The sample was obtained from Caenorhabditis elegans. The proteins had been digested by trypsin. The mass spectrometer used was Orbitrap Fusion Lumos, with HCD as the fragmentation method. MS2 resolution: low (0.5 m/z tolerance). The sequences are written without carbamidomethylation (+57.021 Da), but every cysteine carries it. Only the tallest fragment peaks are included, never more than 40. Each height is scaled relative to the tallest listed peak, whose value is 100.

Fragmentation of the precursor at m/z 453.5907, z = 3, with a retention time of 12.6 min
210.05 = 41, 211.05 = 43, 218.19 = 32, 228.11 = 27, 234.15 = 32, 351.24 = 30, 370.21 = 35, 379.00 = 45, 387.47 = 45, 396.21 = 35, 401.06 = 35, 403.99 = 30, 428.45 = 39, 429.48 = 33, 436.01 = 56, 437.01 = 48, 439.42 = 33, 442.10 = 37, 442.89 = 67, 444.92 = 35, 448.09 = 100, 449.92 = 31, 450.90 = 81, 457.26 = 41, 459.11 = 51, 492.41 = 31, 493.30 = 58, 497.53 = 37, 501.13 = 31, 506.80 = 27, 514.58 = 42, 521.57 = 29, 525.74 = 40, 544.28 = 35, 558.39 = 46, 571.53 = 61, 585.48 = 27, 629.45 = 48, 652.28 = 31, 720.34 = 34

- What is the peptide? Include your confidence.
    RKMGEQAVQLAK, probability 99%

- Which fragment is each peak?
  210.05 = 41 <none>, 211.05 = 43 <none>, 218.19 = 32 <y2>, 228.11 = 27 <b4-H2O++>, 234.15 = 32 <none>, 351.24 = 30 <none>, 370.21 = 35 <none>, 379.00 = 45 <none>, 387.47 = 45 <none>, 396.21 = 35 <none>, 401.06 = 35 <none>, 403.99 = 30 <none>, 428.45 = 39 <none>, 429.48 = 33 <none>, 436.01 = 56 <none>, 437.01 = 48 <none>, 439.42 = 33 <none>, 442.10 = 37 <none>, 442.89 = 67 <none>, 444.92 = 35 <none>, 448.09 = 100 <none>, 449.92 = 31 <none>, 450.90 = 81 <b8++>, 457.26 = 41 <none>, 459.11 = 51 <none>, 492.41 = 31 <none>, 493.30 = 58 <none>, 497.53 = 37 <none>, 501.13 = 31 <none>, 506.80 = 27 <none>, 514.58 = 42 <none>, 521.57 = 29 <none>, 525.74 = 40 <none>, 544.28 = 35 <none>, 558.39 = 46 <y5>, 571.53 = 61 <b10++>, 585.48 = 27 <b5-NH3>, 629.45 = 48 <y6>, 652.28 = 31 <none>, 720.34 = 34 <none>